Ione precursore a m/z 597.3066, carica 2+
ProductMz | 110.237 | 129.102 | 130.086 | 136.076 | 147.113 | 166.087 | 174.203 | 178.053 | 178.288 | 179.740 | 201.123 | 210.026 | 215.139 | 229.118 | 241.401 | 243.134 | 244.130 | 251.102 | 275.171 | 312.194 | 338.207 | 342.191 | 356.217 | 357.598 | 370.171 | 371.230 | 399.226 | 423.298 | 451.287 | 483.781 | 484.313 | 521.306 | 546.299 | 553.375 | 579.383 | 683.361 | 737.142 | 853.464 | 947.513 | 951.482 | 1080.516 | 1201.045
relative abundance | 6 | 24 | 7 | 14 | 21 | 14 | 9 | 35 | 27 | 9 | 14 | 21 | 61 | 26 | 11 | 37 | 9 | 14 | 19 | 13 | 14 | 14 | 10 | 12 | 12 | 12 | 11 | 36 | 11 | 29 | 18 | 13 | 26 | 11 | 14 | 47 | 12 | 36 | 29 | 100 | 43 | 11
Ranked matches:
1) IESDVEFVQK - secure, 98%
PTMs: none
Precursor mass error: +0.9 ppm
Backbone bonds with an ion: 5 of 9
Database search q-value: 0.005
Neutral mass: 1192.599 Da
Peaks accounted for:
951.482  y8
215.139  a2
1080.516  y9
243.134  b2
129.102  y1-H2O
147.113  y1
275.171  y2
521.306  y4
130.086  y1-NH3

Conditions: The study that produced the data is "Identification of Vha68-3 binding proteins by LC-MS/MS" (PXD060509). Taxon: Drosophila melanogaster. HA-tag immunoprecipitation from transfected S2 cells; SDS-PAGE, in-gel trypsin digestion, StageTip desalting; Easy-nLC 1200 C18 nanoLC, Orbitrap Fusion Lumos DDA with HCD; label-free quantification. The sample: strain: S2 cell line; material: cells; extract: anti-HA immunoprecipitate, in-gel digest. Protease: trypsin. The mass spectrometer was Orbitrap Fusion Lumos. Charge deconvolution was applied to those fragments whose charge was readable.